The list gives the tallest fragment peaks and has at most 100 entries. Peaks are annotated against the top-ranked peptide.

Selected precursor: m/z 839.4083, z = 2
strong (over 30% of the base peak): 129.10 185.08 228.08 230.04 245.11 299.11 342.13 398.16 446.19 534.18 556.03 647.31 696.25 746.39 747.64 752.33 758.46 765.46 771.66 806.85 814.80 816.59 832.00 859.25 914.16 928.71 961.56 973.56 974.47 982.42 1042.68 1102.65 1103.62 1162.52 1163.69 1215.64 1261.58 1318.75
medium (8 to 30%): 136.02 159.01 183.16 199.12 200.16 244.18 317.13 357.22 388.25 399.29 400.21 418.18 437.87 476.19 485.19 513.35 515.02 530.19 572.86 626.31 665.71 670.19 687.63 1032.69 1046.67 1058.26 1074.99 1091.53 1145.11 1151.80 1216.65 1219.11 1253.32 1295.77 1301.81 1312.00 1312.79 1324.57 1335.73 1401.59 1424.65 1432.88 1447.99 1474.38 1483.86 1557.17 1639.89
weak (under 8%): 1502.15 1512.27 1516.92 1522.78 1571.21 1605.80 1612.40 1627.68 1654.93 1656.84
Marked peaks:
| m/z | ion |
|---|---|
| 534.18 | y5+ |
| 647.31 | y6+ +I |
| 746.39 | y7+ +V |
| 973.56 | y9+ +NL |
| 1102.65 | y10+ +E |
| 1215.64 | y11+ +L |
| 1318.75 | y12+ +C |
| 129.10 | y1-H2O+ |
| 228.08 | b3-H2O+ |
| 342.13 | b4-H2O+ |
| 446.19 | b5-NH3+ |
| 974.47 | y9+ iso1 |
| 1103.62 | y10+ iso1 |
| 1216.65 | y11+ iso1 |
Proposed peptide: SGTNCLENLVISNGEK (secure)
Modifications: none | Calculated monoisotopic mass: 1676.8039 Da | Error: -1.1 ppm | Intensity explained: 27% | Bond coverage: 7 of 15 | Protein: Brefeldin A-inhibited guanine nucleotide-exchange protein 2 (Arfgef2, A2A5R2) | Residues: 1453-1468 | Organism: Mus musculus | Order not fixed by the main ion series: S1-N4, N8-L9, S12-K16

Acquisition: Origin (species): Mus musculus. Experimental condition: strain: Swiss; material: brain synaptic membrane fraction; time: postnatal day 15. Proteolysis: trypsin. The measurements used Orbitrap Fusion as the mass spectrometer and HCD for fragmentation. Fragment m/z values are accurate only to about 0.5.